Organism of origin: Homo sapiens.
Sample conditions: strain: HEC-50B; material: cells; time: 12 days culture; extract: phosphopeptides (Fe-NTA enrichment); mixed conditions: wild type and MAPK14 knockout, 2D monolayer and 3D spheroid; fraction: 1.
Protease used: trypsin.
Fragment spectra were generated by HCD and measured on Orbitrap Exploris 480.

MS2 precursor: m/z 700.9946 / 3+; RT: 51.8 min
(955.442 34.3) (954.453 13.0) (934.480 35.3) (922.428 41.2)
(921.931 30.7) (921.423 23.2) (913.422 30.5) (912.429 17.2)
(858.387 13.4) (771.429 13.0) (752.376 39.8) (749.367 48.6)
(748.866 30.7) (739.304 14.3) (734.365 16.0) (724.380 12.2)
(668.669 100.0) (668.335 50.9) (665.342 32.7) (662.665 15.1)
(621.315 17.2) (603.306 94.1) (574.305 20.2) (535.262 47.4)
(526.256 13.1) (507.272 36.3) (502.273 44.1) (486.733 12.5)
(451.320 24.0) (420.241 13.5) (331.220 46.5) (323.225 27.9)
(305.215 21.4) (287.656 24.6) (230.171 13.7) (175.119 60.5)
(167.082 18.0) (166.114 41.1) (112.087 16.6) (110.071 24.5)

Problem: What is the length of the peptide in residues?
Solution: Residues: 15.

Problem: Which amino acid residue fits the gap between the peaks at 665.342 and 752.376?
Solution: Peak-to-peak difference 87.034; matches serine (S), residue mass 87.032.

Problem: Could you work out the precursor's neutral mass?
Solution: It comes to 2099.962 Da, via (m/z − 1.00728) × 3.

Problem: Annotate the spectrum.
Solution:
175.119	y(1) +R
331.220	y(2) +R
166.114	y(2)^2+
574.305	y(4) +QD
287.656	y(4)^2+
486.733	y(7)^2+ +PWD
535.262	y(8)^2+ +P
507.272	b(2) +[TMTpro]-SD
665.342	b(4) +TG
752.376	b(5) +S
858.387	y(6)-NH3
954.453	y(7)-H2O
955.442	y(7)-NH3
526.256	y(8)-H2O^2+
748.866	y(13)-H3PO4^2+
734.365	b(5)-H2O
934.480	b(7)-H3PO4
724.380	a(5)
668.335	prec-H3PO4^3+
739.304	int PPWDQD
112.087	R-NH3 immonium
305.215	whole tag
668.669	prec-H3PO4^3+ M+1
749.367	y(13)-H3PO4^2+ M+1

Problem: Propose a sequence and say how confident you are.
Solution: [TMTpro]-SDTGSLS[Phospho]PPWDQDRR - firm, 98%

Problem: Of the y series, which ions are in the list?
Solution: y1, y2, y4, y7 and y8.

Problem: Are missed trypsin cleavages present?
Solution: 1, C-terminal to R14.

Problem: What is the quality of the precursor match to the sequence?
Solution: Error +1.0 ppm vs. calculated m/z 700.9939.